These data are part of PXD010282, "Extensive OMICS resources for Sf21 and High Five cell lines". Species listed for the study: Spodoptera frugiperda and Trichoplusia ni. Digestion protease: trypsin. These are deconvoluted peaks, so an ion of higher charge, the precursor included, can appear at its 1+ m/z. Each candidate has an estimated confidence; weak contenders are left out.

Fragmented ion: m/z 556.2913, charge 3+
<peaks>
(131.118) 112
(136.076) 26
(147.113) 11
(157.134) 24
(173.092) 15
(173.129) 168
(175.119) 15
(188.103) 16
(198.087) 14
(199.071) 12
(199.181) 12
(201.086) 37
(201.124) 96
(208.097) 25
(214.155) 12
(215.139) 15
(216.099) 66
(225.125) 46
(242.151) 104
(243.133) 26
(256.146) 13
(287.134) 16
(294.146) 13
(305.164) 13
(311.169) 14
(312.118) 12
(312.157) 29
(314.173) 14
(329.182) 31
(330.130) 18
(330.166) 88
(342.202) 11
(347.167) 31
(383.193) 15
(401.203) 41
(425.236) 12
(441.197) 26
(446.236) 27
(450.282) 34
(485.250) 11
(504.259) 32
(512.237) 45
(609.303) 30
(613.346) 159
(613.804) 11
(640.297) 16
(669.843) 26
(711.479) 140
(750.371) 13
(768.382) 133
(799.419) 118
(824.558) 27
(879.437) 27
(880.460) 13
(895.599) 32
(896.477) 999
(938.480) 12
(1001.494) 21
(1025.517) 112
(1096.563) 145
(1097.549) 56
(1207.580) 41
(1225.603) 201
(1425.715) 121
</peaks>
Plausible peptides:
- LQSIEAEPWYFRK (0.99)
Modifications: none | Formula: C79H115N19O21 | Theoretical neutral mass: 1665.8515 Da | Error: +0.3 ppm | Share of listed intensity explained: 79% | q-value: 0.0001 | Precursor neutral mass: 1665.852 Da | Residues the ladder does not order: L1-Q2, F11-R12
Assigned peaks: y1 = 147.113; y3 = 450.282; y4 = 613.346; y5 = 799.419; y6 = 896.477; y7 = 1025.517; y8 = 1096.563; y9 = 1225.603; y10++ = 669.843; y11 = 1425.715; b2 = 242.151; b3 = 329.182; y7-H2O++ = 504.259; y9-H2O = 1207.580; y12-H2O++ = 768.382; b2-NH3 = 225.125; b3-H2O = 311.169; b3-NH3 = 312.157; b4-NH3 = 425.236; a2 = 214.155; EA-CO internal = 173.092; SI-CO internal = 173.129; QS-CO internal = 188.103; QS-H2O internal = 198.087; EA internal = 201.086; SI internal = 201.124; IE-CO internal = 215.139; QS internal = 216.099; IE internal = 243.133; EAE-H2O internal = 312.118; IEA internal = 314.173; EAE internal = 330.130; SIE internal = 330.166; SIEA internal = 401.203; PWYFR internal = 750.371; immonium Y = 136.076